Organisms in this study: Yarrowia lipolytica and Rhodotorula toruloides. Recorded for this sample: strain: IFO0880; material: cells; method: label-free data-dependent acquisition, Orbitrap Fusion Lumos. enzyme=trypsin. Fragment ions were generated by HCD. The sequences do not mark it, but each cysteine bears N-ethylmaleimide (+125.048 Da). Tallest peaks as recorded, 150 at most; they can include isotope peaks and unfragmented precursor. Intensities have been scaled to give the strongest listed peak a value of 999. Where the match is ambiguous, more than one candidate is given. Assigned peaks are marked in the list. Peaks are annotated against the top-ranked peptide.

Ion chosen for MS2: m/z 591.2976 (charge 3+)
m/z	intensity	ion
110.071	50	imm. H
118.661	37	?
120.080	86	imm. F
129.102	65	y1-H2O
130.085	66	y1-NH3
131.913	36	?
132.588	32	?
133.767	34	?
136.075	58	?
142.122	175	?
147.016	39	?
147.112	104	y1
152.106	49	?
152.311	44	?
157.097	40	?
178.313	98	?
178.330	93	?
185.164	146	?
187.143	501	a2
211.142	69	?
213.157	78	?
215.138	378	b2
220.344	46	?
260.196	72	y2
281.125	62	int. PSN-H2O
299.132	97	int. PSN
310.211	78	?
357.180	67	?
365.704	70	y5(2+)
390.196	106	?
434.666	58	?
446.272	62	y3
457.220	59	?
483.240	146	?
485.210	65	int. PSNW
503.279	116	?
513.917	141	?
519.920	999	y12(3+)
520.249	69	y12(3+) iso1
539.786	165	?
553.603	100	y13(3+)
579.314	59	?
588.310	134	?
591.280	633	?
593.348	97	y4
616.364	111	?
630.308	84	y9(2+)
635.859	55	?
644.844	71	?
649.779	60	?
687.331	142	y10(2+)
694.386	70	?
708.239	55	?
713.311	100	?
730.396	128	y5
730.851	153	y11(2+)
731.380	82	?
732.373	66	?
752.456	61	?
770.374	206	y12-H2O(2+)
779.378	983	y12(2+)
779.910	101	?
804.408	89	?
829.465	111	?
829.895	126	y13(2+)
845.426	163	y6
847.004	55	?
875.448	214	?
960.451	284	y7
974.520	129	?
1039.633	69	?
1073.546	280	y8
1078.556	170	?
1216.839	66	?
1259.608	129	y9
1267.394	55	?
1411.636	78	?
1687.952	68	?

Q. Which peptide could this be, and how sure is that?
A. {"ITPSNWLDDHFWIK": "99%"}